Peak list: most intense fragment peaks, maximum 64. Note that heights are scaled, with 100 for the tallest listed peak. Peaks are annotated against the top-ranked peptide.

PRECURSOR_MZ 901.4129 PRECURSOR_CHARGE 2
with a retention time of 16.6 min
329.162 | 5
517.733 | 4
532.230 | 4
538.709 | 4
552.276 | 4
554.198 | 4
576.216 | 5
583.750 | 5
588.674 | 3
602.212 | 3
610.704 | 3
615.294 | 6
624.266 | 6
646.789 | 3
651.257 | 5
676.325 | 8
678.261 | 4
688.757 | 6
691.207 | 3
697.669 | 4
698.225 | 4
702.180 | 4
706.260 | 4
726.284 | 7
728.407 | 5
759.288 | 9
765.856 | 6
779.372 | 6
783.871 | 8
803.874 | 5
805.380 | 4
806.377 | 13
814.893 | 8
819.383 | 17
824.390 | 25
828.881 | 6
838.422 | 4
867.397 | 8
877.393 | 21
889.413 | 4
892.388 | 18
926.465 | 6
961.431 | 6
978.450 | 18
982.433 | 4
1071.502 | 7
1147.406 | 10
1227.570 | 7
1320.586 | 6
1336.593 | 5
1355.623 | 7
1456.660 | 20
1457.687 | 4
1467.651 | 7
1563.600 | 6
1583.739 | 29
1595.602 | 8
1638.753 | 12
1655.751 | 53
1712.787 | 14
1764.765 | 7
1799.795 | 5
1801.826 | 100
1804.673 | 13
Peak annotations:
676.325,y7
877.393,y10 +GSG
978.450,y11 +T
624.266,b6
824.390,b8 +TV
1227.570,b13
1355.623,b14 +Q
1456.660,b15 +T
1655.751,b17 +QA
1712.787,b18 +G
961.431,y11-NH3
806.377,b8-H2O
783.871,b16-H2O++
1638.753,b17-NH3
819.383,b17-H2O++
1801.826,precursor
Suggested sequence: AHQTGETVTGSGTQTQAGA (prob. 99%)
Mods: none; Monoisotopic mass: 1800.8238 Da; Matched intensity: 53%; Protein: Cornulin (CRNN, Q9UBG3); Taxon: Homo sapiens; Neutral mass: 1800.811 Da; Order taken from the database: A1-E6, T7-V8, G10-G12, Q16-A17

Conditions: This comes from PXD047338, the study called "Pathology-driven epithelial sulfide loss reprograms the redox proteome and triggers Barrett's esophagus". Sample origin: Homo sapiens. Sample details: material: esophageal biopsy. The protein sample was treated with trypsin for digestion. These spectra were measured on timsTOF Pro 2.